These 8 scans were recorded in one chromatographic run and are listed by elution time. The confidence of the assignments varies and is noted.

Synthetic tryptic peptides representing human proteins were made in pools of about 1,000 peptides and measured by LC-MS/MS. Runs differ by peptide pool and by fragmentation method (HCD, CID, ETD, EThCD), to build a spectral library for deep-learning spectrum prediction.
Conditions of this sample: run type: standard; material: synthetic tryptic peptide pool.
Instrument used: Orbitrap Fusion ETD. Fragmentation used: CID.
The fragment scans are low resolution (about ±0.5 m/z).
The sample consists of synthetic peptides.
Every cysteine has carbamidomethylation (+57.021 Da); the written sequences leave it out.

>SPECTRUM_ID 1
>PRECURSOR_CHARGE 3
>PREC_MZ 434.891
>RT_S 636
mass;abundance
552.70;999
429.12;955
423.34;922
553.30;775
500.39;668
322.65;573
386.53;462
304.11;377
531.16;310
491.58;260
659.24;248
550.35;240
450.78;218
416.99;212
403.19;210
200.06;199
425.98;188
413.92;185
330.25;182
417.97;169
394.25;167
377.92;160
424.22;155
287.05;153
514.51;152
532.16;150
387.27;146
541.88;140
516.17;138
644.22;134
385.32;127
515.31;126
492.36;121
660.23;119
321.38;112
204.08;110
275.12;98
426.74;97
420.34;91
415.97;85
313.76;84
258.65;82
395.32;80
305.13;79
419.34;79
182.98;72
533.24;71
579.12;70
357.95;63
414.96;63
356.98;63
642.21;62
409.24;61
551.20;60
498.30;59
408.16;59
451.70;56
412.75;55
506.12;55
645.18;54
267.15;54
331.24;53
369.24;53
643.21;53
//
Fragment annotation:
ion	m/z
y2+	204.08
y3+	275.12
y4+	403.19
y5+	531.16
y6+	659.24
y6++	330.25
y7++	394.25
y9++	500.39
b2+	304.11
b4+	516.17
b4++	258.65
b5+	644.22
b5++	322.65
b6++	386.53
b7++	450.78
b9++	550.35
b2-NH3+	287.05
prec-H2O+++	429.12
b5+ 13C	645.18
y6+ 13C	660.23
Sequence: FRPN(deam)QQQQAGK, probability 0.98
Chemical formula: C55H87N19O18

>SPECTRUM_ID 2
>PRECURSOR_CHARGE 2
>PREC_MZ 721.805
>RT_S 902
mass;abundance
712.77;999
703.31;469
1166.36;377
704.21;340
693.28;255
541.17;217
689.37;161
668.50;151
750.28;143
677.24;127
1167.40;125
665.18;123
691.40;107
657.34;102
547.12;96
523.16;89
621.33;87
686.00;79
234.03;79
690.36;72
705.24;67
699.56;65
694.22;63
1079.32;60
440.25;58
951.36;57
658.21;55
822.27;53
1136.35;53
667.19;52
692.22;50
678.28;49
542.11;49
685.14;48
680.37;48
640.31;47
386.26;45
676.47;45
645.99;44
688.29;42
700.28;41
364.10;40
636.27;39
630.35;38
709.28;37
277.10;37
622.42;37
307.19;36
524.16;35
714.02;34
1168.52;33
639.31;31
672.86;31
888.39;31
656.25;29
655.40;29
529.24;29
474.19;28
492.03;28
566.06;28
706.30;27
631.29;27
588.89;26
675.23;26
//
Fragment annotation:
ion	m/z
y2+	307.19
y5+	693.28
y6+	822.27
y7+	951.36
y8+	1079.32
y9+	1166.36
b2+	277.10
b3+	364.10
b5+	621.33
b6+	750.28
b9+	1136.35
y5-H2O+	675.23
b4-H2O+	474.19
prec-H2O++	712.77
b5+ 13C	622.42
y5+ 13C	694.22
y9+ 13C	1167.40
Sequence: (+26)-IHSQEEPCECK, probability 0.70

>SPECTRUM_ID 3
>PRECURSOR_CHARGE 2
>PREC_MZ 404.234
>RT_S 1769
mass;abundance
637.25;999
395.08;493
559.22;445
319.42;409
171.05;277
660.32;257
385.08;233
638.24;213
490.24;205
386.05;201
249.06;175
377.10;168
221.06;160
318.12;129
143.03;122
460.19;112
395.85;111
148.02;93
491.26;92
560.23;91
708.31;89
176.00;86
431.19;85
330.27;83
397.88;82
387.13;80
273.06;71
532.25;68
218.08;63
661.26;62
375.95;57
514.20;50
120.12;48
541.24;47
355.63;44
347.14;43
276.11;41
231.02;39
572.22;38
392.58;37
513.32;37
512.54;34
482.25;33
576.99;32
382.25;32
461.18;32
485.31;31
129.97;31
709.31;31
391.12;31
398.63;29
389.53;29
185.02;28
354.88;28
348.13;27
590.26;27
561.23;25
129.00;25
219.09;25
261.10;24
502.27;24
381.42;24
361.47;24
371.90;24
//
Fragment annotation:
ion	m/z
y1+	148.02
y2+	276.11
y3+	377.10
y4+	490.24
y5+	637.25
y5++	319.42
y6+	708.31
b2+	171.05
b3+	318.12
b4+	431.19
b5+	532.25
b6+	660.32
y1-H2O+	129.97
b5-H2O+	514.20
a2+	143.03
prec-H2O++	395.08
imm. F	120.12
y4+ 13C	491.26
y5+ 13C	638.24
b6+ 13C	661.26
y6+ 13C	709.31
Sequence: VAFLTKE, probability 0.99
Chemical formula: C38H62N8O11

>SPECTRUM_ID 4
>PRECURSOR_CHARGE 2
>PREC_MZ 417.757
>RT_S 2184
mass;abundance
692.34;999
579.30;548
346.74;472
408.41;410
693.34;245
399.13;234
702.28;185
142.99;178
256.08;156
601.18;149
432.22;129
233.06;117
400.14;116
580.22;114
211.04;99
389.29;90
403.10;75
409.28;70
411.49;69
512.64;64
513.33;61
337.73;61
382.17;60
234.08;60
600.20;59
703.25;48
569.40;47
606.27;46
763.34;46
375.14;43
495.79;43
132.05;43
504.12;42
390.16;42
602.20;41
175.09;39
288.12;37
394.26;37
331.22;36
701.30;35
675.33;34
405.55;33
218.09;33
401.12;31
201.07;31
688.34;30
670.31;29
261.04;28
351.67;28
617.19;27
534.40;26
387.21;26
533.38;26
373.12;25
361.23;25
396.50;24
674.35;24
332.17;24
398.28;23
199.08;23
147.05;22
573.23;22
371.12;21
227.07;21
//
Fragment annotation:
ion	m/z
y1+	147.05
y2+	218.09
y3+	331.22
y4+	432.22
y5+	579.30
y6+	692.34
y6++	346.74
y7+	763.34
b2+	142.99
b3+	256.08
b4+	403.10
b5+	504.12
b7+	688.34
y2-NH3+	201.07
y6-H2O+	674.35
y6-NH3+	675.33
b7-H2O+	670.31
prec-H2O++	408.41
y5+ 13C	580.22
y6+ 13C	693.34
Sequence: AALFTIAK, probability 0.99
Chemical formula: C40H67N9O10

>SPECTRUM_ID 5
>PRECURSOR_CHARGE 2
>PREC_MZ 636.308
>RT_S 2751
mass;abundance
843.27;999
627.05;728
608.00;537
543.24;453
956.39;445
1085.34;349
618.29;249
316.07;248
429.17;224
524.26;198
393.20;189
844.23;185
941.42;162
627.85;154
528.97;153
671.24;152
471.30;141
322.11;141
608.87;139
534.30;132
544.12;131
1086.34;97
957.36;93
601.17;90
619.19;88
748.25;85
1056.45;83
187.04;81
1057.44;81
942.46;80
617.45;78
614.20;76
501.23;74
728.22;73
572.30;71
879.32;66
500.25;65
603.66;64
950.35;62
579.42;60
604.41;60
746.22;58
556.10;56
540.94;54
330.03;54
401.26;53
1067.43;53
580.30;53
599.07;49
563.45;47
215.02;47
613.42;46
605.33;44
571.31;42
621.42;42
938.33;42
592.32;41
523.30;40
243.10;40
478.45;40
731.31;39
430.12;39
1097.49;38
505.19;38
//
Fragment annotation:
ion	m/z
y2+	322.11
y3+	393.20
y4+	524.26
y5+	671.24
y6+	728.22
y7+	843.27
y8+	956.39
y9+	1085.34
y9++	543.24
b2+	187.04
b3+	316.07
b4+	429.17
b6+	601.17
b7+	748.25
b8+	879.32
b9+	950.35
b10+	1097.49
y9-H2O+	1067.43
y9-H2O++	534.30
b7-NH3+	731.31
a4+	401.26
prec-H2O++	627.05
b4+ 13C	430.12
y7+ 13C	844.23
y8+ 13C	957.36
y9+ 13C	1086.34
Sequence: SVELN(deam)GFMAFR, probability 0.99
Chemical formula: C57H86N14O17S

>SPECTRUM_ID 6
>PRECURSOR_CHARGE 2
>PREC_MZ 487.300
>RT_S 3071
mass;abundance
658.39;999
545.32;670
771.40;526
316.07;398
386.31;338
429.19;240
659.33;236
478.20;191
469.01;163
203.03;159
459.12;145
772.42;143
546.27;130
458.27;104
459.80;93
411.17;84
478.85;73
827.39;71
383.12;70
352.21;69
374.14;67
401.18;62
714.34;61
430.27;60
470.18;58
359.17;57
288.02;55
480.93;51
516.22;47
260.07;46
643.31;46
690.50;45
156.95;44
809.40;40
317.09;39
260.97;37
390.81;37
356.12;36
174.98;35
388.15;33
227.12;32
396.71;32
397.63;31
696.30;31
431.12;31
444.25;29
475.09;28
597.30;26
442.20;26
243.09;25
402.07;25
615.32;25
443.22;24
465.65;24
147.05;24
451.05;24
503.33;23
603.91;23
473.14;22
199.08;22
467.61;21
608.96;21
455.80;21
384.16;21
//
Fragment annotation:
ion	m/z
y1+	147.05
y2+	260.07
y3+	359.17
y4+	458.27
y5+	545.32
y6+	658.39
y7+	771.40
y7++	386.31
b2+	203.03
b3+	316.07
b4+	429.19
b5+	516.22
b6+	615.32
b7+	714.34
b8+	827.39
y2-NH3+	243.09
b4-H2O+	411.17
b6-H2O+	597.30
b7-H2O+	696.30
b8-H2O+	809.40
a2+	174.98
a3+	288.02
a4+	401.18
prec-H2O++	478.20
b4+ 13C	430.27
y5+ 13C	546.27
y6+ 13C	659.33
y7+ 13C	772.42
Sequence: SDIISVVIK, probability 0.99
Chemical formula: C44H80N10O14

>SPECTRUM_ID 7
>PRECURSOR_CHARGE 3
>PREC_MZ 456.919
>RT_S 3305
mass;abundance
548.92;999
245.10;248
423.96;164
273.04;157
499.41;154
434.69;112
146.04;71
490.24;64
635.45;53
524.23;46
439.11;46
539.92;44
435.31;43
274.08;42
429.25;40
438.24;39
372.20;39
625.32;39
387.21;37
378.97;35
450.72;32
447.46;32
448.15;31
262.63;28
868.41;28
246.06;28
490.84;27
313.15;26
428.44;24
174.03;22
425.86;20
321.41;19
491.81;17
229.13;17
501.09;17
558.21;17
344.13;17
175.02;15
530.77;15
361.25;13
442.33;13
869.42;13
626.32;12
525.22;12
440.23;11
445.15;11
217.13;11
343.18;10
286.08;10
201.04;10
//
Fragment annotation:
ion	m/z
y3+	387.21
y4+	524.23
y4++	262.63
y5+	625.32
y5++	313.15
y7+	868.41
y7++	434.69
y8++	499.41
y9++	548.92
b2+	273.04
b3+	372.20
b5+	558.21
y8-H2O++	490.24
a2+	245.10
y4+ 13C	525.22
y5+ 13C	626.32
y7+ 13C	869.42
Sequence: (+26)-VFVEGWTHLVR, probability 0.55

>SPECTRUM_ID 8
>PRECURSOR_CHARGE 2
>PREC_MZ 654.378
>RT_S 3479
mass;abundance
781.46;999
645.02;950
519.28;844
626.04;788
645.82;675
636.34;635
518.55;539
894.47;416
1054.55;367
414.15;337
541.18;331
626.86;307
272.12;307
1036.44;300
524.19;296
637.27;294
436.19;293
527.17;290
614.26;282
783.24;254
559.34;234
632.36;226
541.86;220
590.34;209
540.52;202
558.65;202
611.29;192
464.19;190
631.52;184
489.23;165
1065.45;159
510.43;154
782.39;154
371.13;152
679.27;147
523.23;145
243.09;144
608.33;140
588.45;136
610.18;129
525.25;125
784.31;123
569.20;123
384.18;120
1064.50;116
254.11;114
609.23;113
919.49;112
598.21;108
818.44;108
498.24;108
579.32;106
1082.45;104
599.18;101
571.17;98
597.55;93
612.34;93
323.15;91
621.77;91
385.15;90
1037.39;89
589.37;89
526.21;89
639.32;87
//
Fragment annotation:
ion	m/z
y2+	272.12
y3+	371.13
y5+	571.17
y7+	781.46
y8+	894.47
y9+	1054.55
b2+	254.11
b3+	414.15
b4+	527.17
b9+	1036.44
b8-H2O+	919.49
prec-H2O++	645.02
y7+ 13C	782.39
b9+ 13C	1037.39
Sequence: (+26)-NLCLPISLVPR, probability 0.45